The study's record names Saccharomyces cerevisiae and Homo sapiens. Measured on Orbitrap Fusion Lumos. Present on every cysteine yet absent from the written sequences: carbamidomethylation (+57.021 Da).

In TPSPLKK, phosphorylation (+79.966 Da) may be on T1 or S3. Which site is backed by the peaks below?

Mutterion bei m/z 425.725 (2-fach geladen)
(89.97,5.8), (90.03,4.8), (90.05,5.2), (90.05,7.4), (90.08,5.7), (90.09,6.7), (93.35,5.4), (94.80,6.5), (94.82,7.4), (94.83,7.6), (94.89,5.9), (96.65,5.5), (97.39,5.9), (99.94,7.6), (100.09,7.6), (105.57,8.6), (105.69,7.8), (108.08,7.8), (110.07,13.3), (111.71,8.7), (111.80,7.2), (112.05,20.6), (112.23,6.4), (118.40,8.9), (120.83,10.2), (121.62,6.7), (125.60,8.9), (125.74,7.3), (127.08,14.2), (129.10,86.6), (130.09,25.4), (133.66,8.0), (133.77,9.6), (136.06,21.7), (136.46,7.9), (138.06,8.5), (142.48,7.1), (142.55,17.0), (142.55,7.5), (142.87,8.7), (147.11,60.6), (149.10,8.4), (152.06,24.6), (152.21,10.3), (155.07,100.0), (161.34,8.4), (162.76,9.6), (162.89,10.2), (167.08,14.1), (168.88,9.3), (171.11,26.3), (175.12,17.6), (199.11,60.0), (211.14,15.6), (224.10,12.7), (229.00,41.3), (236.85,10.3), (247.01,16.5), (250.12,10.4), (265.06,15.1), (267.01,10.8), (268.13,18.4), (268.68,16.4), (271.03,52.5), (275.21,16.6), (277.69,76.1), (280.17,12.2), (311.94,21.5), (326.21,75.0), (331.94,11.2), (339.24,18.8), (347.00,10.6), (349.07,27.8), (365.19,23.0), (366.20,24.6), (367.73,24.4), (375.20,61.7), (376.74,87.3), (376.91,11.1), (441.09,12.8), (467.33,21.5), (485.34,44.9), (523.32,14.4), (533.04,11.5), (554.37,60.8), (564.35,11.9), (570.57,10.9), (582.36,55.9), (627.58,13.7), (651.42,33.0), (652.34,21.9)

The modified residue is S3: TPS[Phospho]PLKK. What is seen for b2 at 199.11, y6^2 at 375.20 and y5 at 652.34 fits S3 and does not fit T1.

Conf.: high
Ion assignments:
  129.10 y1-H2O
  130.09 y1-NH3
  147.11 y1
  171.11 a2
  199.11 b2
  268.13 b3-H3PO4
  275.21 y2
  277.69 y5-H3PO4^2
  326.21 y6-H3PO4^2
  339.24 int. PLK
  366.20 y6-H2O^2
  375.20 y6^2
  376.74 precursor-H3PO4^2
  467.33 y4-H2O
  485.34 y4
  554.37 y5-H3PO4
  651.42 y6-H3PO4
  652.34 y5